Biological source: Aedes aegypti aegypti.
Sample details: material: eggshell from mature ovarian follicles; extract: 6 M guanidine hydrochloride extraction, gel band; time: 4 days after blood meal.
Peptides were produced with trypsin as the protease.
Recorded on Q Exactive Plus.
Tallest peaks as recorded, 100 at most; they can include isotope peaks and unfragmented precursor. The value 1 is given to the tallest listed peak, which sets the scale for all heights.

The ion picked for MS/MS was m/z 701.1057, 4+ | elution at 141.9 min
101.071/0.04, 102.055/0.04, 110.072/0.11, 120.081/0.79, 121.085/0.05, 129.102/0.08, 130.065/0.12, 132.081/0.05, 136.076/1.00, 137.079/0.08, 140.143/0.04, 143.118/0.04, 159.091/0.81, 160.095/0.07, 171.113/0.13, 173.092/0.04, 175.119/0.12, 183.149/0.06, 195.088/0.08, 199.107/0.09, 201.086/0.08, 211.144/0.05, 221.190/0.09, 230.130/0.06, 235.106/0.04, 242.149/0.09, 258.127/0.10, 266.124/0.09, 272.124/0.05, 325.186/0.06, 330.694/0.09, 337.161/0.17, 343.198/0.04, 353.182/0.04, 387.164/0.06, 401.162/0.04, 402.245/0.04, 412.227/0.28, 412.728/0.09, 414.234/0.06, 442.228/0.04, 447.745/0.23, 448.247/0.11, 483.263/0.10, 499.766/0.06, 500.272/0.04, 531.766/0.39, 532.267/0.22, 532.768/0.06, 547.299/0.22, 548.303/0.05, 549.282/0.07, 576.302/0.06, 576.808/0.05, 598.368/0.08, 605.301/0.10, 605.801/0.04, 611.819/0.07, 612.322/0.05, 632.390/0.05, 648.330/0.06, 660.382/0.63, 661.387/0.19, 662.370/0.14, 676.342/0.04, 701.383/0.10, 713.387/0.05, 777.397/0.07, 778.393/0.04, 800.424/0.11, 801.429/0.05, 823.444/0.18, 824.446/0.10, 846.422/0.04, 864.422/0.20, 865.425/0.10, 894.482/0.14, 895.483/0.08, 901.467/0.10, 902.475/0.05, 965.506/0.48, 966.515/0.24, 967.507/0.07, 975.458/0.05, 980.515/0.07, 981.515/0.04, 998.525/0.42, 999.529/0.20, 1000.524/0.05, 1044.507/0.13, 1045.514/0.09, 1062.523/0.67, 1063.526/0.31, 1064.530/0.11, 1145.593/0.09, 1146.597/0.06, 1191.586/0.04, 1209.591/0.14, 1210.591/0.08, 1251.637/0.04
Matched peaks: 175.119 -> y1 +R, 402.245 -> y3 +NL, 549.282 -> y4 +M[Oxidation], 662.370 -> y5 +L, 777.397 -> y6 +D, 864.422 -> y7 +S, 1062.523 -> y9 +PT, 531.766 -> y9 2+, 1209.591 -> y10 +F, 605.301 -> y10 2+, 195.088 -> b2 +GH, 266.124 -> b3 +A, 337.161 -> b4 +A, 547.299 -> b6 +PI, 660.382 -> b7 +L, 330.694 -> b7 2+, 823.444 -> b8 +Y, 412.227 -> b8 2+, 894.482 -> b9 +A, 447.745 -> b9 2+, 483.263 -> b10 2+ +A, 576.302 -> b11 2+ +W, 611.819 -> b12 2+ +A, 676.342 -> b13 2+ +E, 598.368 -> y5-CH4SO, 800.424 -> y7-CH4SO, 901.467 -> y8-CH4SO, 998.525 -> y9-CH4SO, 1044.507 -> y9-H2O, 499.766 -> y9-CH4SO 2+, 1145.593 -> y10-CH4SO, 1191.586 -> y10-H2O, 632.390 -> a7, 143.118 -> internal-GL-CO, 171.113 -> internal-GL, 173.092 -> internal-AE-CO, 183.149 -> internal-PI-CO, 199.107 -> internal-PT, 201.086 -> internal-AE, 211.144 -> internal-PI, 235.106 -> internal-YA, 242.149 -> internal-AGL, 272.124 -> internal-AEA, 387.164 -> internal-WAE, 102.055 -> E immonium, 110.072 -> H immonium, 120.081 -> F immonium, 136.076 -> Y immonium, 159.091 -> W immonium, 121.085 -> F immonium iso1, 137.079 -> Y immonium iso1, 160.095 -> W immonium iso1, 412.728 -> b8 2+ iso1, 448.247 -> b9 2+ iso1, 532.267 -> y9 2+ iso1, 532.768 -> y9 2+ iso2, 548.303 -> b6 iso1, 576.808 -> b11 2+ iso1, 605.801 -> y10 2+ iso1, 612.322 -> b12 2+ iso1, 661.387 -> b7 iso1, 778.393 -> y6 iso1, 801.429 -> y7-CH4SO iso1, 824.446 -> b8 iso1, 865.425 -> y7 iso1, 895.483 -> b9 iso1, 902.475 -> y8-CH4SO iso1, 999.529 -> y9-CH4SO iso1, 1000.524 -> y9-CH4SO iso2, 1045.514 -> y9-H2O iso1, 1063.526 -> y9 iso1, 1064.530 -> y9 iso2, 1146.597 -> y10-CH4SO iso1, 1210.591 -> y10 iso1
Best candidate: GHAAPILYAAWAEAGLFPTSDLM[Oxidation]NLR (0.99)
Calculated monoisotopic mass: 2800.4007 Da
Protein match: transketolase (AaeL_AAEL004434, A0A1S4F7W7)
Taxon: Aedes aegypti
Order taken from the database: G1-H2, P5-I6, A14-L16, P18-T19, N24-L25